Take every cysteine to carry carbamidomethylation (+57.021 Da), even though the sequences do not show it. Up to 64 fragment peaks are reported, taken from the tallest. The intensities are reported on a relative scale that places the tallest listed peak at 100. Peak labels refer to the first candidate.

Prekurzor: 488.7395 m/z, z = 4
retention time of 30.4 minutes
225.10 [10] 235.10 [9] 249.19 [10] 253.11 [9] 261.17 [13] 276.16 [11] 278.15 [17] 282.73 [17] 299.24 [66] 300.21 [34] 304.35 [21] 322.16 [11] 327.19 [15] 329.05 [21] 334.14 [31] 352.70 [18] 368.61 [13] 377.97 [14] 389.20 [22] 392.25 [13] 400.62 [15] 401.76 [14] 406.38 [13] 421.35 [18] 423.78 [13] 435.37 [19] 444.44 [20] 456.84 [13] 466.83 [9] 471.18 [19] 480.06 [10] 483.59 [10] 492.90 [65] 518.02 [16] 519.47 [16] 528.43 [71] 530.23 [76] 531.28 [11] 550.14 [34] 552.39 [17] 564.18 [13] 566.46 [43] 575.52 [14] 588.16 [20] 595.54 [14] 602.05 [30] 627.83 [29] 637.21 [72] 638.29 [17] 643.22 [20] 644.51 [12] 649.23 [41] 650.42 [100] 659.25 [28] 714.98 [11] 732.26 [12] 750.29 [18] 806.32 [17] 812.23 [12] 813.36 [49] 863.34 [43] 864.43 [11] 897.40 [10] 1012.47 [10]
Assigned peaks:
278.15 → y2 +MK
492.90 → y4 +SQ
550.14 → y5 +G
637.21 → y6 +S
750.29 → y7 +I
897.40 → y8 +F
1012.47 → y9 +D
575.52 → y10++ +H
659.25 → y12++ +PA
627.83 → y17+++
732.26 → b7
528.43 → b10++ +AHD
602.05 → b11++ +F
649.23 → b12-H2O++
638.29 → y6 isotope
First choice: APSHLEPAHDFISGSQMK - confident
Chemical formula: C85H130N24O27S | Mass error: +1.6 ppm | Intensity explained: 31% | Bonds covered: 11 of 17 | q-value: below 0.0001 | Protein match: Uncharacterized protein YuaE (yuaE, O32078) | Protein positions: 81-98 | Protein's organism: Bacillus subtilis | Precursor neutral mass: 1950.929 Da | Order not fixed by the main ion series: P2-E6, S15-Q16, M17-K18

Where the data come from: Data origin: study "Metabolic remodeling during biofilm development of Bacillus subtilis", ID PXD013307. Organism of origin: Bacillus subtilis subsp. subtilis NCIB 3610 = ATCC 6051 = DSM 10. Sample details: strain: NCIB 3610; material: pellicle biofilm cells; time: 28 h. The peptides come from proteins digested with trypsin. Precursor fragmentation: HCD. Fragment m/z values are accurate only to about 0.5.